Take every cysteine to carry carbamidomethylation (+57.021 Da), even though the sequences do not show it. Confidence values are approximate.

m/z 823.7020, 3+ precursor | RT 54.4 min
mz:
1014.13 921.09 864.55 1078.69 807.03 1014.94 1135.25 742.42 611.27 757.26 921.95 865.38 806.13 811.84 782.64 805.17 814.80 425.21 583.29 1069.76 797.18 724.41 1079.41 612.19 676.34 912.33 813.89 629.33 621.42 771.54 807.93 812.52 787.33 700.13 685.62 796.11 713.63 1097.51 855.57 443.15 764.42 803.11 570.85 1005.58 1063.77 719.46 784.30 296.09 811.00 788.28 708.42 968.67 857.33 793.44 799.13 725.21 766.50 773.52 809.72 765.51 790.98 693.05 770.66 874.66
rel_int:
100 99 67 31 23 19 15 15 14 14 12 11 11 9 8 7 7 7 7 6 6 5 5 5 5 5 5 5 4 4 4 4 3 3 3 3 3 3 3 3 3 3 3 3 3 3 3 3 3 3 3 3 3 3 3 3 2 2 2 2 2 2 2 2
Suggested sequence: EALEWLDENQTAEKEDYEEK 0.99
Modifications: none
Chemical formula: C106H157N25O43
Matched intensity: 66%
Backbone bonds with an ion: 8 of 19
Precursor neutral mass: 2468.084 Da
Explained peaks:
1014.13  y16++
921.09  y15++
864.55  y14++
1078.69  y17++
807.03  y13++
1135.25  y18++
742.42  b6 or y12++
611.27  b5-H2O
757.26  y18+++
425.21  b4-H2O
724.41  b6-H2O
612.19  b5-H2O 13C
629.33  b5
621.42  y10++
1097.51  b18++
443.15  b4
857.33  b7
725.21  b6-H2O 13C

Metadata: Peptides were produced with trypsin as the protease. Which fragmentation method? CID. Low-resolution MS/MS; allow 0.5 m/z on fragment masses.